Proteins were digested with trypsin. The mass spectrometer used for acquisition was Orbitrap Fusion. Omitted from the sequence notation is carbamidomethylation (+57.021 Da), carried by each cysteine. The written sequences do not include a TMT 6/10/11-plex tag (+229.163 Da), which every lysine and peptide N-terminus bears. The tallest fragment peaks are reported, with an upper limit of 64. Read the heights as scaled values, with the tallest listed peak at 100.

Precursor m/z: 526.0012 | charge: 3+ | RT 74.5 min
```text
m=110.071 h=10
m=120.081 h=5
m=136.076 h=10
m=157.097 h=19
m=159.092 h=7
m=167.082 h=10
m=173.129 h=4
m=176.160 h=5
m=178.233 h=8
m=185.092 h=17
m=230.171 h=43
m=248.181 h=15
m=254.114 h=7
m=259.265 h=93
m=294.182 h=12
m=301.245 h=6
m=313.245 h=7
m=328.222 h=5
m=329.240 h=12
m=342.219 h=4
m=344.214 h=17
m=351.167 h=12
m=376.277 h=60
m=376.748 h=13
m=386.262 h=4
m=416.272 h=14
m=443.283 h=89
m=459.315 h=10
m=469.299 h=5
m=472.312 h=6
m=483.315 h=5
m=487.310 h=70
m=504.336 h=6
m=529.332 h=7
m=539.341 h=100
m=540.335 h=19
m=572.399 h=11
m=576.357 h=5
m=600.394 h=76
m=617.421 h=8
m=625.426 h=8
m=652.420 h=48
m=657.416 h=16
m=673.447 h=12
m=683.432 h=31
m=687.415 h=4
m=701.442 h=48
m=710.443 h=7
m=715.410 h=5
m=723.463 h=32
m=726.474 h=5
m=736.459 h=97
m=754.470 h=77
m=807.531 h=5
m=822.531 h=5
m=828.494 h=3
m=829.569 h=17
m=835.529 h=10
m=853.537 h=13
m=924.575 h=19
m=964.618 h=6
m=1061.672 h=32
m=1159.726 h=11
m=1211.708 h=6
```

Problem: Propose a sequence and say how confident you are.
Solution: NVPITVALYK (confidence 99%)

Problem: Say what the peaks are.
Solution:
136.076  imm Y
230.171  intact tag
344.214  b1
376.277  y1
443.283  b2
539.341  y2
540.335  b3
652.420  y3
723.463  y4
726.474  a5
736.459  b5-H2O
754.470  b5
822.531  y5
835.529  b6-H2O
853.537  b6
924.575  b7

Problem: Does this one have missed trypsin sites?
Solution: No, none.

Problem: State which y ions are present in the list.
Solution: y1, y2, y3, y4 and y5.